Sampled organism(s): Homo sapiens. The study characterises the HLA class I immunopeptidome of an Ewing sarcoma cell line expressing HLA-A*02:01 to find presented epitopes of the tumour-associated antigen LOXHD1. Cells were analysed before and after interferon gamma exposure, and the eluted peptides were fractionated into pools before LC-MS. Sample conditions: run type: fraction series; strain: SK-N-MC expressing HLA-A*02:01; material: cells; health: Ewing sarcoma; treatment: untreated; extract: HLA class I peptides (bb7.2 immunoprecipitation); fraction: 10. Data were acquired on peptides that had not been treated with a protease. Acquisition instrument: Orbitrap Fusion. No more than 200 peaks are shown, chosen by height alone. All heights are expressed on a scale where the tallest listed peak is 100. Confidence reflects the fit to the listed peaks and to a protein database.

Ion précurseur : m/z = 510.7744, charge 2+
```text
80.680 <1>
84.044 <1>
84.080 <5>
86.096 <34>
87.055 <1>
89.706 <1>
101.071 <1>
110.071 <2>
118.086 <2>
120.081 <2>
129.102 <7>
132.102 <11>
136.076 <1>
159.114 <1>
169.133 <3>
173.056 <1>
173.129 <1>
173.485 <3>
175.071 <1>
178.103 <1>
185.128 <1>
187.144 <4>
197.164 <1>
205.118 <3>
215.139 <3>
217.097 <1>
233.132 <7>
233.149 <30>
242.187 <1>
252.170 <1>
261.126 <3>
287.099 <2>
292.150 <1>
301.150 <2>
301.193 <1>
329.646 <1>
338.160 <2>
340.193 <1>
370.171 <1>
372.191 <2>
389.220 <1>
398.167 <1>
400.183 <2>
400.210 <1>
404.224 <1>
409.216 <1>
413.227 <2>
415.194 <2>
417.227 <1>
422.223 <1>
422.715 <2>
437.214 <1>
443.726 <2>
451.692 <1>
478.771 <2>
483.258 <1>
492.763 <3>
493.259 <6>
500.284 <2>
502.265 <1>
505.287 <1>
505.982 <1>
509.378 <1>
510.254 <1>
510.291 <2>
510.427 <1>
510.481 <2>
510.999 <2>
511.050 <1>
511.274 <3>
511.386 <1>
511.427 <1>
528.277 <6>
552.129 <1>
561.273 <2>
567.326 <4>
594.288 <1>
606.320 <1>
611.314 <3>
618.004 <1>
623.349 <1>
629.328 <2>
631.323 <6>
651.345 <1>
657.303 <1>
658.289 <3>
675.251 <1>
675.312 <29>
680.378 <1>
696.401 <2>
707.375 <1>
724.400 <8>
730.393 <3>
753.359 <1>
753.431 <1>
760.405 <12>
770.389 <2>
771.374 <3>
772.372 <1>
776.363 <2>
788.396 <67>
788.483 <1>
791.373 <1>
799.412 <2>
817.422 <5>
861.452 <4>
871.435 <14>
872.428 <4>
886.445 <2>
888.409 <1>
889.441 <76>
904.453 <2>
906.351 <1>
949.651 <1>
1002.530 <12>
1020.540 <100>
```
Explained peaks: 132.102 -> y1 +L, 233.149 -> y2 +T, 261.126 -> b2 +M(+15.99)L, 389.220 -> b3 +K, 561.273 -> b5 +GD, 675.312 -> b6 +N, 338.160 -> b6(2+), 788.396 -> b7 +I, 889.441 -> b8 +T, 215.139 -> y2-H2O, 372.191 -> b3-NH3, 611.314 -> b6-CH4SO, 657.303 -> b6-H2O, 658.289 -> b6-NH3, 329.646 -> b6-NH3(2+), 724.400 -> b7-CH4SO, 770.389 -> b7-H2O, 771.374 -> b7-NH3, 871.435 -> b8-H2O, 233.132 -> a2, 760.405 -> a7, 861.452 -> a8, 478.771 -> prec-CH4SO(2+), 1020.540 -> prec, 173.056 -> internal-GD, 242.187 -> internal-LK, 287.099 -> internal-GDN, 301.150 -> internal-KGD, 400.183 -> internal-GDNI, 415.194 -> internal-KGDN, 84.080 -> Imm-K-NH3, 86.096 -> Imm-L/I, 87.055 -> Imm-N, 772.372 -> b7-NH3 isotope
Best candidate: M(+15.99)LKGDNITL, probability 99%
Formula: C43H77N11O15S; Precursor mass error: +2.1 ppm; Intensity explained: 75%; Protein: Small nuclear ribonucleoprotein E (SNRPE, P62304); Location: 78-86; Observed mass: 1019.534 Da; Order not shown by the fragments: M1-L2, G4-D5